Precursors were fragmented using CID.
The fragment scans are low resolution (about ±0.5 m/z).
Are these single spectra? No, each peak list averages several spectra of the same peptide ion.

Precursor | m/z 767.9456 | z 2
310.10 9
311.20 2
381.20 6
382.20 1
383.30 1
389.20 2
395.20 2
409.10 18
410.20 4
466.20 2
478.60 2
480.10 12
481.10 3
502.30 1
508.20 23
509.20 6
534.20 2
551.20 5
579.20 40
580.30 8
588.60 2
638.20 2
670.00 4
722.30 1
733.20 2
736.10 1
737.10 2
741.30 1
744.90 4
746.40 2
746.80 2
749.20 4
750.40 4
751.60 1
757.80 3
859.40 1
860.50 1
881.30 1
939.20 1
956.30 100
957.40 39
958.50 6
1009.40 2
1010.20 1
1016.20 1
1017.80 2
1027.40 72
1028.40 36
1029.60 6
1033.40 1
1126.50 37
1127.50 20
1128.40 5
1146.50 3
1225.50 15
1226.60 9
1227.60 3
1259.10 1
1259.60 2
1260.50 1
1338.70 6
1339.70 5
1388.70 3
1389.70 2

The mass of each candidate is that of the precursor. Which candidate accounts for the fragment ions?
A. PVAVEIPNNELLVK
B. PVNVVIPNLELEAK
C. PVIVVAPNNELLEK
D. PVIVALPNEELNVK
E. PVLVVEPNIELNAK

Candidate C, PVIVVAPNNELLEK. Matched ions (b and y): 3 for A, 7 for B, 18 for C, 8 for D and 9 for E.

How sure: 99%
Assignments:
ion	m/z
y8	956.30
y9	1027.40
y10	1126.50
y11	1225.50
y12	1338.70
y12(2+)	670.00
b3	310.10
b4	409.10
b5	508.20
b6	579.20
b10	1033.40
b11	1146.50
b12	1259.60
b13	1388.70
a4	381.20
a5	480.10
a6	551.20
b4 isotope	410.20
b5 isotope	509.20
b6 isotope	580.30
y8 isotope	957.40
y9 isotope	1028.40
y10 isotope	1127.50
y11 isotope	1226.60
b12 isotope	1260.50
y12 isotope	1339.70
b13 isotope	1389.70